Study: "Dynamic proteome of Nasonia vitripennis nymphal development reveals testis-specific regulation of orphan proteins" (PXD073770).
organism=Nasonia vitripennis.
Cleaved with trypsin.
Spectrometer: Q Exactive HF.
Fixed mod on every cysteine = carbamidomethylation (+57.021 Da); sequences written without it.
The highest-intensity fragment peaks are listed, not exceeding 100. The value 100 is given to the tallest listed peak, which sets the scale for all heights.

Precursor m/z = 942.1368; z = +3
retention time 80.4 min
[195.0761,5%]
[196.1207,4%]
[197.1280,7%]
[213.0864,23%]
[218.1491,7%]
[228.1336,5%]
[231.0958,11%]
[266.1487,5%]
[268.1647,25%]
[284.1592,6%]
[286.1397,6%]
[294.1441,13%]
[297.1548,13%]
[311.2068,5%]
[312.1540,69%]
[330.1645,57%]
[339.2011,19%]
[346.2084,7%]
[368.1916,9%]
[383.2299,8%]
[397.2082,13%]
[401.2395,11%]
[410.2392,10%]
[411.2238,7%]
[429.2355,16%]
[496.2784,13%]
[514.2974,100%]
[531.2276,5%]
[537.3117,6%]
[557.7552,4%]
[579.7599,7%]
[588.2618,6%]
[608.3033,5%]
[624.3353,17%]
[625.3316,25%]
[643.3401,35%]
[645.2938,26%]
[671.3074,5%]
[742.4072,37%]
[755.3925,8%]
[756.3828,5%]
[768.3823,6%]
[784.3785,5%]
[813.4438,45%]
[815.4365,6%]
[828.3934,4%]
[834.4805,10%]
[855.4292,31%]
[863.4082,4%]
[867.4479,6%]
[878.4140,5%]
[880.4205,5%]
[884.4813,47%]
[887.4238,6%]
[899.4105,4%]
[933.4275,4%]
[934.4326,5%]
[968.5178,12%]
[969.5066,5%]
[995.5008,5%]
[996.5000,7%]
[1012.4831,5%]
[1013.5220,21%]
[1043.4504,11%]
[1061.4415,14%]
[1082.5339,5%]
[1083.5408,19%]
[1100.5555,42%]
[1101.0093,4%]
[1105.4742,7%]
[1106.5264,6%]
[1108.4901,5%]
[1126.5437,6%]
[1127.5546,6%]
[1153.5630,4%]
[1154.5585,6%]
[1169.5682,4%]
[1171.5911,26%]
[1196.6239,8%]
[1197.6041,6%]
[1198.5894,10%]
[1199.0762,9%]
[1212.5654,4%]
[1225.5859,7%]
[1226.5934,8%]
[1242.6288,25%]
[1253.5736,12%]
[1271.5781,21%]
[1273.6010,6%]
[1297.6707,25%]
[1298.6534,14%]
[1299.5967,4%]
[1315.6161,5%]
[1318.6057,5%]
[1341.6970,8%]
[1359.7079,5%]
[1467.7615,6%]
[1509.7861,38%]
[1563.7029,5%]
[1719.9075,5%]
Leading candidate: ETVVPVAEVQPIPAVAASEAAVEPAQAK + an iron(III) ion in place of three protons (+52.911 Da) (site open) (prob. 0.90)
Protein: Uncharacterized protein (A0A7M7IMA8)
Protein positions: 162-189
Organism: Nasonia vitripennis
Observed mass: 2823.389 Da
Matched peaks: 218.1491 is y2; 346.2084 is y3; 514.2974 is y5; 643.3401 is y6; 742.4072 is y7; 813.4438 is y8; 884.4813 is y9; 1013.5220 is y10; 1100.5555 is y11; 1171.5911 is y12; 1242.6288 is y13; 1341.6970 is y14; 1509.7861 is y16; 755.3925 is y16^2; 1719.9075 is y18; 1198.5894 is y24^2; 231.0958 is b2; 330.1645 is b3; 429.2355 is b4; 1105.4742 is b10; 1315.6161 is b12; 625.3316 is y6-18; 867.4479 is y9-17; 996.5000 is y10-17; 1154.5585 is y12-17; 213.0864 is b2-18; 312.1540 is b3-18; 411.2238 is b4-18; 401.2395 is a4; 197.1280 is VP internal; 228.1336 is VQ internal; 268.1647 is PVA internal; 297.1548 is PAQ internal; 339.2011 is QPI internal; 368.1916 is PAQA internal; 397.2082 is AVEP internal; 410.2392 is PAVAA internal